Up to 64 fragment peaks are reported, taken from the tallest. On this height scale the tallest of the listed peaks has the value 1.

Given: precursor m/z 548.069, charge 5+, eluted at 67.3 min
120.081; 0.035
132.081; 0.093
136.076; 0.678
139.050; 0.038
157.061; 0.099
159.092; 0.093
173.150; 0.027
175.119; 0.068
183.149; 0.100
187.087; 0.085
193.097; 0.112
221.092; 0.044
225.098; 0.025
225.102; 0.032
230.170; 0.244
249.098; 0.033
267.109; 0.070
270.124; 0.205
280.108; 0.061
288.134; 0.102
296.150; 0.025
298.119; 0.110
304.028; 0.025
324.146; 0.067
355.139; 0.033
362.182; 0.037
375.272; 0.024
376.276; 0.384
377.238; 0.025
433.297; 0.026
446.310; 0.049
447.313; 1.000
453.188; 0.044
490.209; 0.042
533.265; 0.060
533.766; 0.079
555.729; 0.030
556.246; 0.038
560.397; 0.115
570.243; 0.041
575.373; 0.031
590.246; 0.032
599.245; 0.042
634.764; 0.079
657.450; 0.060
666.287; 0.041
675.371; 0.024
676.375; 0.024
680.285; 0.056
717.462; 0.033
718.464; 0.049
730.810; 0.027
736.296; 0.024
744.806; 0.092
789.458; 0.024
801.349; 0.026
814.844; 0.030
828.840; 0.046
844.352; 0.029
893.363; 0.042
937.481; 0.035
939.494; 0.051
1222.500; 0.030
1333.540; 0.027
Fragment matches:
376.276,y1 +K(+229.16)
447.313,y2 +A
560.397,y3 +I
657.450,y4 +P
298.119,b2-H2O
355.139,b3-H2O
599.245,b11-NH3^2
1333.540,b12-H2O
828.840,b14-H2O^2
893.363,b15-H2O^2
288.134,a2
193.097,int. GY-CO
221.092,int. GY
225.098,int. SH
249.098,int. HE-H2O
267.109,int. HE
296.150,int. HW-CO
324.146,int. HW
453.188,int. WHE
590.246,int. HWHE
136.076,Y immonium
159.092,W immonium
230.170,cleaved tag
Shortlist:
1. EWGYASHNGPDHWHELYPIAK(+229.16) (60%)
Precursor neutral mass: 2735.309 Da

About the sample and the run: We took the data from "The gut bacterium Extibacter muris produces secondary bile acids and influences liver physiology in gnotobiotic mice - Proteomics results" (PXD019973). Species: Mus musculus. Sample conditions: material: liver. Cleavage enzyme: trypsin. Instrument used: Q Exactive HF.